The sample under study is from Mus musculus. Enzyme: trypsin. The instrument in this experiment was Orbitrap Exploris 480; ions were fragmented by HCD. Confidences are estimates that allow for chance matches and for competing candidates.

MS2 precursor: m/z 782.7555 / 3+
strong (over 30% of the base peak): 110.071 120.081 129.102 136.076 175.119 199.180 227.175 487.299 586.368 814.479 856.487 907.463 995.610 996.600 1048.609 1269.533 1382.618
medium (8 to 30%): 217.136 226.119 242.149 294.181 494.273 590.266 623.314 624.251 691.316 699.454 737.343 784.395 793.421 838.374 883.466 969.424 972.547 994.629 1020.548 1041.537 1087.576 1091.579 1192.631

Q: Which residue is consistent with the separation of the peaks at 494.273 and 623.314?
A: The gap equals 129.041 and corresponds to glutamate (E), which has a residue mass of 129.043.

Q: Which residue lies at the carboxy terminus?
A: Arginine, written R.

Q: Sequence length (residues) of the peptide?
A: Number of residues: 22.

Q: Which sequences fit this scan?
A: FHLADSLVTGITALNGIEGVYR 99%

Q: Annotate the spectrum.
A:
- imm. H, 110.071
- imm. F, 120.081
- imm. Y, 136.076
- y1, 175.119
- y4, 494.273
- y5, 623.314
- b7, 784.395
- y7, 793.421
- b8, 883.466
- y8, 907.463
- y9, 1020.548
- b10, 1041.537
- y10, 1091.579
- y11, 1192.631
Likely co-fragmented peptide: MLPTIIADNAGYDSADLVAQLR (3+, m/z 783.07): y4 487.299, y5 586.368, y6 699.454, y7 814.479, y9 972.547, y10 1087.576